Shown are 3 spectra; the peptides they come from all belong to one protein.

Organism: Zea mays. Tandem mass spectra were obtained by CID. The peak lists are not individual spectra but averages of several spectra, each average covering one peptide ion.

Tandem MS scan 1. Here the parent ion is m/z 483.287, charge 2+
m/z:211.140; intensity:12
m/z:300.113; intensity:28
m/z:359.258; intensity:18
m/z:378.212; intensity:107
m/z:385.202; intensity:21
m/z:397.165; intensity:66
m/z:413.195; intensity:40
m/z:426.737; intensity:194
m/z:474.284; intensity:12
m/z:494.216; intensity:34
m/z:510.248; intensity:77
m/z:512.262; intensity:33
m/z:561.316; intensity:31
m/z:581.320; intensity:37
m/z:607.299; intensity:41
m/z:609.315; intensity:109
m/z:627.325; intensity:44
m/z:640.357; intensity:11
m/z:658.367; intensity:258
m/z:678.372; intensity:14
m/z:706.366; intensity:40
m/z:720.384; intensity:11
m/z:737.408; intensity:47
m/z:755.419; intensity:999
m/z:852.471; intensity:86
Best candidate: LPPPSDLVK [confident]
Labelled peaks: y3+ at 359.26 | y4+ at 474.28 | y5+ at 561.32 | y6+ at 658.37 | y7+ at 755.42 | y7++ at 378.21 | y8+ at 852.47 | y8++ at 426.74 | b2+ at 211.14 | b6+ at 607.30 | b7+ at 720.38 | y6-H2O+ at 640.36 | y7-H2O+ at 737.41 | PSD internal at 300.11 | PPSD internal at 397.17 | PSDL internal at 413.20 | PPPSD internal at 494.22 | PPSDL internal at 510.25 | PSDLV internal at 512.26 | PPSDLV internal at 609.32

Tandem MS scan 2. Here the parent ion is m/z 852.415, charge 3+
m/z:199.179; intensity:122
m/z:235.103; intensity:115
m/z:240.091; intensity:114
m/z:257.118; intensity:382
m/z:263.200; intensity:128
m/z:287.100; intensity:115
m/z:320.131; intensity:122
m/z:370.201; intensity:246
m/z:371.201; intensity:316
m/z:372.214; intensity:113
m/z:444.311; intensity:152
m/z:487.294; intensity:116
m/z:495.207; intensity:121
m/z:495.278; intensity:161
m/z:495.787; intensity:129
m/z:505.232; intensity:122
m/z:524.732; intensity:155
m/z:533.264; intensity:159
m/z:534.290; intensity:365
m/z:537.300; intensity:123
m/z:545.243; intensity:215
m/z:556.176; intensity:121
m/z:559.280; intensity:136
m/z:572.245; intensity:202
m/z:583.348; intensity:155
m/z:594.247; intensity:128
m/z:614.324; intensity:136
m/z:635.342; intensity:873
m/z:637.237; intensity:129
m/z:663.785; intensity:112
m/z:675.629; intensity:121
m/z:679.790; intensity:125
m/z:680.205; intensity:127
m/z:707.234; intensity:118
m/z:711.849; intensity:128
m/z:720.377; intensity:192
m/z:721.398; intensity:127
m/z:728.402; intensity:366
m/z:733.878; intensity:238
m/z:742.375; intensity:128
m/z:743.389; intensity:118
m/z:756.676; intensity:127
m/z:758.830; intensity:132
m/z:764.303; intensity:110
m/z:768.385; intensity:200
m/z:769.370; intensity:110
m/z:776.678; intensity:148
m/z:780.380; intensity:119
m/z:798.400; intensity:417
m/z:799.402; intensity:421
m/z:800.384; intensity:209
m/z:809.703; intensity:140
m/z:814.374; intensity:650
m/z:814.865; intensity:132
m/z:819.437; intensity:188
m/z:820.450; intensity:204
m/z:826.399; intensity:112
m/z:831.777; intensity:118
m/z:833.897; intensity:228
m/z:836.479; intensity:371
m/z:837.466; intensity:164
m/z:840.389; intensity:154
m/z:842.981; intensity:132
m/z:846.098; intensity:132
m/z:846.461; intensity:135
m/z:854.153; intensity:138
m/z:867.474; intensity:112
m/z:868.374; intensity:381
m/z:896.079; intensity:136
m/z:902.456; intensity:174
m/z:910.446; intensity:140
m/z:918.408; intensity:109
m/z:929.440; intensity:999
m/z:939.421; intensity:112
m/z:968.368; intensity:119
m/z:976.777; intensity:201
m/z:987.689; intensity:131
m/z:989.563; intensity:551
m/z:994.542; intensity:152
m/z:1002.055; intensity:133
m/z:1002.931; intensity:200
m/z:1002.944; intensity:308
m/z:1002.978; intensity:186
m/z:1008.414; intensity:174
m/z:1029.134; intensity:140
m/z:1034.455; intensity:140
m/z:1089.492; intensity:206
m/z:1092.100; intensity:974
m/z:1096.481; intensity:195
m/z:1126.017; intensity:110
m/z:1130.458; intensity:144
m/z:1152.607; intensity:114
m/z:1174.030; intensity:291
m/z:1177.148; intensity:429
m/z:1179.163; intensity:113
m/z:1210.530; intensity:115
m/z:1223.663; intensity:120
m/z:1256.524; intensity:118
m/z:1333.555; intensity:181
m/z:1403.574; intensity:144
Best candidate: LPPPSDLVK(+42.01)YAENC(+57.02)MYTPVYR [probable]
Labelled peaks: y4+ at 534.29 | y5+ at 635.34 | y6+ at 798.40 | y7+ at 929.44 | y8+ at 1089.49 | y8++ at 545.24 | y11+ at 1403.57 | y14++ at 918.41 | b7+ at 720.38 | b8+ at 819.44 | b9+ at 989.56 | b9++ at 495.28 | b10+ at 1152.61 | b11+ at 1223.66 | b13++ at 733.88 | y6-H2O+ at 780.38 | b17-NH3++ at 1002.94 | C(+57.02)MYT internal at 556.18 | b9++ iso1 at 495.79 | y6+ iso1 at 799.40

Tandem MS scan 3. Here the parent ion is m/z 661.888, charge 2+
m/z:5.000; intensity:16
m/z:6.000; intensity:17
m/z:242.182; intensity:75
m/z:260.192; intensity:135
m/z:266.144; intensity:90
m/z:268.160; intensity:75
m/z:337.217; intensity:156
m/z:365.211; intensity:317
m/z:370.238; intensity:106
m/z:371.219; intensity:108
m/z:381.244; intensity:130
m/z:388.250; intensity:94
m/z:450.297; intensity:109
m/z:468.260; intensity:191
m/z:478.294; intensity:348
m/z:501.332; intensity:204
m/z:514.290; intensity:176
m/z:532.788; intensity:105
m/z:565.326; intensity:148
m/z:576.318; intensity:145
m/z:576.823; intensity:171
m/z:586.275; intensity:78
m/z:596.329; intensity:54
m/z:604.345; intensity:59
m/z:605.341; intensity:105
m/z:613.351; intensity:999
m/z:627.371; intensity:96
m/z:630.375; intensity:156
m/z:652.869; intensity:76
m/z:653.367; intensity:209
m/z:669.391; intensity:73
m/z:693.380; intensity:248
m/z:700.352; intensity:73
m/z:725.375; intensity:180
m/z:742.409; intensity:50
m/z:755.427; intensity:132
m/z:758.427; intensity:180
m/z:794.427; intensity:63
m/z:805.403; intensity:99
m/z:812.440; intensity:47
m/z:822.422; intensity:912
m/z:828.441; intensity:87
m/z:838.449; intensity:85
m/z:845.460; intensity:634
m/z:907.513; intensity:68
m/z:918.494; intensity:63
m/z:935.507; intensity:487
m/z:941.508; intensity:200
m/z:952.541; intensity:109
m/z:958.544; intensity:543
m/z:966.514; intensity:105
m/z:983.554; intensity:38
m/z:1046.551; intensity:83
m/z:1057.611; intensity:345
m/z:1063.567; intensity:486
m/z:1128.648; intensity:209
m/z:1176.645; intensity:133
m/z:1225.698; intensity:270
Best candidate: PPAVLSQELQIK [confident]
Labelled peaks: y2+ at 260.19 | y3+ at 388.25 | y4+ at 501.33 | y5+ at 630.38 | y6+ at 758.43 | y7+ at 845.46 | y8+ at 958.54 | y9+ at 1057.61 | y10+ at 1128.65 | y11+ at 1225.70 | y11++ at 613.35 | b3+ at 266.14 | b4+ at 365.21 | b5+ at 478.29 | b6+ at 565.33 | b7+ at 693.38 | b8+ at 822.42 | b9+ at 935.51 | b10+ at 1063.57 | b11+ at 1176.65 | y2-H2O+ at 242.18 | y3-H2O+ at 370.24 | y3-NH3+ at 371.22 | y7-NH3+ at 828.44 | y8-NH3+ at 941.51 | y11-H2O++ at 604.35 | b8-NH3+ at 805.40 | a4+ at 337.22 | a5+ at 450.30 | a8+ at 794.43 | a9+ at 907.51 | p-H2O++ at 652.87 | p-NH3++ at 653.37 | PAV internal at 268.16 | PAVL internal at 381.24 | PAVLSQ internal at 596.33

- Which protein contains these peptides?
  NADP-dependent malic enzyme, chloroplastic (MOD1, P16243).

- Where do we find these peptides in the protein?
  PPAVLSQELQIK (127-138), LPPPSDLVK (613-621), LPPPSDLVKYAENCMYTPVYR (613-633).

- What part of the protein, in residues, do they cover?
  33 of 636 residues; coverage 5%.